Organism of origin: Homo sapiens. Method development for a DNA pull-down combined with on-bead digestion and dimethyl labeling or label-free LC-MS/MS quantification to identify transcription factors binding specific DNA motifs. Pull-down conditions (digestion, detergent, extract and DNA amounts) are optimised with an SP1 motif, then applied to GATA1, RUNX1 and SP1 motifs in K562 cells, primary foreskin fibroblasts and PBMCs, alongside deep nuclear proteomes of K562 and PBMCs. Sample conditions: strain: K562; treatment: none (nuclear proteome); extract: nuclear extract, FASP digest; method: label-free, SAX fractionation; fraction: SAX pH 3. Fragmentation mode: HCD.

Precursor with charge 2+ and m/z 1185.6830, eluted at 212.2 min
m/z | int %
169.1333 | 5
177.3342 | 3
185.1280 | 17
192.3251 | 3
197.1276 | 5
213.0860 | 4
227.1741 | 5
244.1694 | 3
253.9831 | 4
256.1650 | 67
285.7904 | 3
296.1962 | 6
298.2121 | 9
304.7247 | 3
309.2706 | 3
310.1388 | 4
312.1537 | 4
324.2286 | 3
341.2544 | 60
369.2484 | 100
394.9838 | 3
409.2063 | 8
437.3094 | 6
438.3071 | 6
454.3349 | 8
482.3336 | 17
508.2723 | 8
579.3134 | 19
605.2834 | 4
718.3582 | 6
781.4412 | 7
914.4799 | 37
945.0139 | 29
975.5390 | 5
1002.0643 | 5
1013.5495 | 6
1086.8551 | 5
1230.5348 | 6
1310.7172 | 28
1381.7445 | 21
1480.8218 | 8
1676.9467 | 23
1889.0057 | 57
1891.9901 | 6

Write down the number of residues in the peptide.
Residue count: 23.

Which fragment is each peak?
- 369.2484: b4
- 256.1650: b3
- 341.2544: a4
- 1889.0057: y18
- 914.4799: y8
- 945.0139: y18++
- 1310.7172: y12
- 1676.9467: y16
- 1381.7445: y13
- 579.3134: int. PDPVVA
- 482.3336: b5
- 185.1280: b2
- 298.2121: int. AII
- 454.3349: a5
- 508.2723: int. PDPVV
- 1480.8218: y14
- 409.2063: int. PDPV
- 781.4412: y15-H2O++
- 296.1962: int. PVV
- 718.3582: y6
- 1013.5495: y9
- 438.3071: int. PVLK
- 197.1276: int. PV
- 227.1741: int. II
- 169.1333: int. PV-CO
- 213.0860: int. PD
- 312.1537: int. DPV
- 310.1388: int. PDP
- 324.2286: int. IIP

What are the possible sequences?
{"LAAIIPDPVVAPSIVPVLKDEVD": 0.99}

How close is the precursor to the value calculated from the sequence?
The expected m/z is 1185.6802, making the error +2.4 ppm.

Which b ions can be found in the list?
b2, b3, b4 and b5.

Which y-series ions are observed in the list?
y6, y8, y9, y12, y13, y14, y16 and y18.